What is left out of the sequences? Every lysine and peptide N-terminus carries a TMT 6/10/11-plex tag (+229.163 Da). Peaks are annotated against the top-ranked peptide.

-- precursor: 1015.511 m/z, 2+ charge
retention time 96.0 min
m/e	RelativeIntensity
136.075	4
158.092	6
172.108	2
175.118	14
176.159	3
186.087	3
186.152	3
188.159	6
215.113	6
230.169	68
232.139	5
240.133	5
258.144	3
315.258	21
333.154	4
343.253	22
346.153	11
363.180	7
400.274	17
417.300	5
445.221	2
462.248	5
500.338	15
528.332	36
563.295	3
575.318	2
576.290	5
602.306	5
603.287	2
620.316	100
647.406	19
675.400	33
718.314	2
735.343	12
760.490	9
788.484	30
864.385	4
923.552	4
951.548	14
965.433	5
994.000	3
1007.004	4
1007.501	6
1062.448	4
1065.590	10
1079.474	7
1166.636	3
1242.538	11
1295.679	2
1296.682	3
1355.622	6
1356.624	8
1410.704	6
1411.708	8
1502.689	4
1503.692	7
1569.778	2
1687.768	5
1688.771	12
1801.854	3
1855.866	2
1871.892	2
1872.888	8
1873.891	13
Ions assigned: y6 620.316, intact tag 230.169, b3 528.332, b4 675.400, b5 788.484, b1 343.253, a1 315.258, a4 647.406, b2 400.274, a3 500.338, y1 175.118, b6 951.548, y7 735.343, y3-NH3 346.153, y11 1242.538, b7 1065.590, a5 760.490, b10 iso1 1411.708, y12 iso1 1356.624, y13 iso1 1503.692, y3 363.180, y10 1079.474, b10 1410.704, y1-NH3 158.092, y12 1355.622, y2-NH3 215.113, parent-NH3^2 iso1 1007.501, int GTV-H2O 240.133, y9 965.433, y15 1687.768, y2 232.139, y6-H2O 602.306, y4 462.248, y13 1502.689, a6 923.552, parent-NH3^2 1007.004, y8 864.385, y10-NH3 1062.448, imm(Y) 136.075, int GQF 333.154, b9 iso1 1296.682, y5 563.295, int GQ 186.087, int GTV 258.144, b8 1166.636, y4-NH3 445.221, b9 1295.679, y7-NH3 718.314, y6-NH3 603.287
Best hit: LGQFLYNTEDGTVMGR [99%]
Theoretical neutral mass: 2029.0142 Da | Backbone bonds with an ion: 15 of 15 | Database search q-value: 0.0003 | Order not fixed by the main ion series: none

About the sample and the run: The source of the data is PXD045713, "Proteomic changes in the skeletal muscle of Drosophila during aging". Sample species: Drosophila melanogaster. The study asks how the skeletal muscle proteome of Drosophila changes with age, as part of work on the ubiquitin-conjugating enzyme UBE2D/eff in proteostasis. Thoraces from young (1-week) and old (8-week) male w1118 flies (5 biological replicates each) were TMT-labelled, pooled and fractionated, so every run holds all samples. Conditions of this sample: run type: fraction series; strain: w1118; material: thorax (skeletal muscle), male; mixed conditions: age 1 week and 8 weeks; fraction: 4. Proteins were digested with trypsin. Data were collected with HCD fragmentation on Orbitrap Fusion.